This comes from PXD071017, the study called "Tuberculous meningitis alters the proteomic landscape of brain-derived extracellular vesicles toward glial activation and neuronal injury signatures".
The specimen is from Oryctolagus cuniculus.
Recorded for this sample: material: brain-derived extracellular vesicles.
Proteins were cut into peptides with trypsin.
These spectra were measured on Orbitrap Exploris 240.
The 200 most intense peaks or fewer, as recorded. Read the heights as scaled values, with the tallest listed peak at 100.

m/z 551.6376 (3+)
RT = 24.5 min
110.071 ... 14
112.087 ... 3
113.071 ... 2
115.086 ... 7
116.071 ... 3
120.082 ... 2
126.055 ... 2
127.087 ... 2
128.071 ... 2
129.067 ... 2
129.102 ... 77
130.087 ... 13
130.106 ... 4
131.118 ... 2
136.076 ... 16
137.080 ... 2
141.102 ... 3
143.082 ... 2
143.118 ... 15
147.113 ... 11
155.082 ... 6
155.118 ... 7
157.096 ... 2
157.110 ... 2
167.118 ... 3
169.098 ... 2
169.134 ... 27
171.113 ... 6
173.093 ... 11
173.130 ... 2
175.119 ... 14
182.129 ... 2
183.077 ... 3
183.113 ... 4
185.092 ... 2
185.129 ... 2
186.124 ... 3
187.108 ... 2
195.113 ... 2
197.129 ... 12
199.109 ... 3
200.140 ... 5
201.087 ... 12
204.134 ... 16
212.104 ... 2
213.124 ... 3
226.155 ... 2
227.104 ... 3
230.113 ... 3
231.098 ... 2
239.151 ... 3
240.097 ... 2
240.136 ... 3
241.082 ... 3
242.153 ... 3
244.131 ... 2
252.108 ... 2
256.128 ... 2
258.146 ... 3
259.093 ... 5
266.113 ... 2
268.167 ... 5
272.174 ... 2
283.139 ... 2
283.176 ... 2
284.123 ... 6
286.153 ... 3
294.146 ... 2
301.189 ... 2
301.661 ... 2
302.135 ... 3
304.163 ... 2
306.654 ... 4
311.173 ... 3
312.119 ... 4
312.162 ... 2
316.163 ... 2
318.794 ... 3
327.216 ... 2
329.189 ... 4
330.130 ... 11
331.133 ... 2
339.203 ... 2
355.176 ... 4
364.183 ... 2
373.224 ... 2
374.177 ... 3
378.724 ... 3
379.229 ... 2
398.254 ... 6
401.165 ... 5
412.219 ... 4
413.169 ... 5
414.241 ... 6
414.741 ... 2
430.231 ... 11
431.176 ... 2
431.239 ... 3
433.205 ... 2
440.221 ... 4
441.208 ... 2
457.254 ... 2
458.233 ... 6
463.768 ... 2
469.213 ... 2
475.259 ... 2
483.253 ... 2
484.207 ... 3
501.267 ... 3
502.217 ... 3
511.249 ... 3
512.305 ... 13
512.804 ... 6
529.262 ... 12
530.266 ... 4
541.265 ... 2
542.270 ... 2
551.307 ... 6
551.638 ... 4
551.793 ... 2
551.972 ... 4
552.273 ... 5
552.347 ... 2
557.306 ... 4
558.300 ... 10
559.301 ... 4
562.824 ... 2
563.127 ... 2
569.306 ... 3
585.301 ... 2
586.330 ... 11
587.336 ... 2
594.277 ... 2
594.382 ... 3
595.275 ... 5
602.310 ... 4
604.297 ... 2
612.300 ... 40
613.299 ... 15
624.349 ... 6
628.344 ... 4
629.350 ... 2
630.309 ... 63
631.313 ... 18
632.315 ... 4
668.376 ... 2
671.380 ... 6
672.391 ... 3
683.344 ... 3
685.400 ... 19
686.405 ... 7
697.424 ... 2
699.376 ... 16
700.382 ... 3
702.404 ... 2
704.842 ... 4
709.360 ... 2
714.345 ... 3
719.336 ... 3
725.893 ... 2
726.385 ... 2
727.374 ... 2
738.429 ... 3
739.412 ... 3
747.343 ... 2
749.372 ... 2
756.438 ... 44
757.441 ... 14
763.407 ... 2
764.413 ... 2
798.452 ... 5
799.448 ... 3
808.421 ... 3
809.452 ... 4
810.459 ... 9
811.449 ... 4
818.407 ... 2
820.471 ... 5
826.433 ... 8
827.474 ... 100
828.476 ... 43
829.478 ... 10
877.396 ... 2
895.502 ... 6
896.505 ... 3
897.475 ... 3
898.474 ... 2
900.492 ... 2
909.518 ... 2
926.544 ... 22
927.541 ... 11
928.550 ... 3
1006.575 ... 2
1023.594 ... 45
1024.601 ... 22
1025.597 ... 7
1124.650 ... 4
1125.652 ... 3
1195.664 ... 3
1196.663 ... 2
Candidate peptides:
1. KAEEATPVAAVRPEGK, probability 99%
Chemical formula: C71H121N21O24
Theoretical neutral mass: 1651.8893 Da
Cleavages seen: 12 of 15
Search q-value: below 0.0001
From protein: Erythrocyte membrane protein band 4.1 like 3 (EPB41L3, A0A5F9DBM6)
Residues: 524-539
Organism: Oryctolagus cuniculus
Order taken from the database: K1-A2, P13-E14
Assignments:
m/z 112.087: immonium R-NH3
m/z 115.086: internal-AA-CO
m/z 129.102: y1-H2O
m/z 130.087: y1-NH3
m/z 130.106: y1-H2O+i
m/z 143.082: internal-AA
m/z 143.118: internal-VA-CO
m/z 147.113: y1
m/z 155.082: internal-AT-H2O
m/z 169.134: internal-PV-CO
m/z 171.113: internal-VA
m/z 173.093: internal-AT
m/z 182.129: b2-H2O
m/z 183.077: internal-AE-H2O
m/z 183.113: b2-NH3
m/z 186.124: y2-H2O
m/z 187.108: y2-NH3
m/z 197.129: internal-PV
m/z 199.109: internal-TP
m/z 200.140: b2
m/z 201.087: internal-AE
m/z 204.134: y2
m/z 227.104: internal-PE
m/z 231.098: internal-EE-CO
m/z 241.082: internal-EE-H2O
m/z 256.128: b5-H2O²⁺
m/z 259.093: internal-EE
m/z 266.113: internal-PEG-H2O
m/z 268.167: internal-PVA
m/z 284.123: internal-PEG
m/z 301.189: a3
m/z 302.135: internal-EAT
m/z 306.654: b6-H2O²⁺
m/z 311.173: b3-H2O
m/z 312.119: internal-AEE-H2O
m/z 312.162: b3-NH3
m/z 327.216: internal-AVR
m/z 330.130: internal-AEE
m/z 331.133: internal-AEE+i
m/z 339.203: internal-PVAA
m/z 355.176: b7-H2O²⁺
m/z 364.183: b7²⁺
m/z 378.724: y7²⁺
m/z 379.229: y7²⁺+i
m/z 398.254: internal-AAVR
m/z 401.165: internal-AEEA
m/z 412.219: y4-H2O
m/z 414.241: y8²⁺
m/z 414.741: y8²⁺+i
m/z 430.231: y4
m/z 431.176: internal-EEAT
m/z 431.239: y4+i
m/z 440.221: b4-H2O
m/z 458.233: b4
m/z 463.768: y9²⁺
m/z 501.267: a5
m/z 511.249: b5-H2O
m/z 512.305: y10²⁺
m/z 512.804: y10²⁺+i
m/z 529.262: b5
m/z 530.266: b5+i
m/z 551.638: parent³⁺
m/z 551.972: parent³⁺+i
m/z 562.824: y11²⁺
m/z 569.306: y5-NH3
m/z 586.330: y5
m/z 587.336: y5+i
m/z 612.300: b6-H2O
m/z 613.299: b6-H2O+i
m/z 630.309: b6
m/z 631.313: b6+i
m/z 632.315: b6+2i
m/z 668.376: y6-NH3
m/z 685.400: y6
m/z 686.405: y6+i
m/z 709.360: b7-H2O
m/z 727.374: b7
m/z 738.429: y7-H2O
m/z 739.412: y7-NH3
m/z 756.438: y7
m/z 757.441: y7+i
m/z 808.421: b8-H2O
m/z 809.452: y8-H2O
m/z 810.459: y8-NH3
m/z 826.433: b8
m/z 827.474: y8
m/z 828.476: y8+i
m/z 829.478: y8+2i
m/z 897.475: b9
m/z 898.474: b9+i
m/z 909.518: y9-NH3
m/z 926.544: y9
m/z 927.541: y9+i
m/z 928.550: y9+2i
m/z 1006.575: y10-NH3
m/z 1023.594: y10
m/z 1024.601: y10+i
m/z 1025.597: y10+2i
m/z 1124.650: y11
m/z 1125.652: y11+i
m/z 1195.664: y12
m/z 1196.663: y12+i